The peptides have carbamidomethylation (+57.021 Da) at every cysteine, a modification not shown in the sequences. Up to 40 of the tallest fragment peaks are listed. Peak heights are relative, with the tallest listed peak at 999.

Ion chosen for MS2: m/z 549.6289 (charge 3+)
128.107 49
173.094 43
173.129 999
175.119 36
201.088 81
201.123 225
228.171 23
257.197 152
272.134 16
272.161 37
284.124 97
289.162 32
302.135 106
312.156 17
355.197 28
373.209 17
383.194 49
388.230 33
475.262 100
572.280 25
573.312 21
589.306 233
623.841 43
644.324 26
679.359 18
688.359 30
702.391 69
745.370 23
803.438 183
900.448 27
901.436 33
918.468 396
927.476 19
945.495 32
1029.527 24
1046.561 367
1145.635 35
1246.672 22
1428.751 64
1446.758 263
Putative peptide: SIAETVKDTLNSVNR
Certainty: 99%
Calculated monoisotopic mass: 1645.8635 Da
Precursor error: +0.8 ppm
Intensity explained: 92%
Source protein: LEA domain protein (SMACR_05938, A0A8S8ZK75)
Residues: 37-51
Neutral mass: 1645.865 Da
What each peak is: int AE-CO = 173.094; a2 = 173.129; y1 = 175.119; int AE = 201.088; b2 = 201.123; int VK = 228.171; y2-NH3 = 272.134; b3 = 272.161; int AET-H2O = 284.124; y2 = 289.162; int AET = 302.135; b4-H2O = 383.194; y3 = 388.230; y4 = 475.262; y5-NH3 = 572.280; y10²⁺ = 573.312; y5 = 589.306; y11²⁺ = 623.841; y12-H2O²⁺ = 679.359; y12²⁺ = 688.359; y6 = 702.391; y7 = 803.438; y8-H2O = 900.448; y8-NH3 = 901.436; y8 = 918.468; b9-H2O = 927.476; b9 = 945.495; y9-NH3 = 1029.527; y9 = 1046.561; y10 = 1145.635; y11 = 1246.672; y13-H2O = 1428.751; y13 = 1446.758

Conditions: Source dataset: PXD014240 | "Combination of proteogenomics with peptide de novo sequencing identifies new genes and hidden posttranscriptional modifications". The biological material was derived from Sordaria macrospora. Recorded for this sample: strain: R19027 (wild type); genotype: wild type; genome: PRJNA391581; material: mycelium; time: 7 days; medium: BMM liquid medium; method: trypsin digestion, pH 8. Protein digestion was performed with trypsin.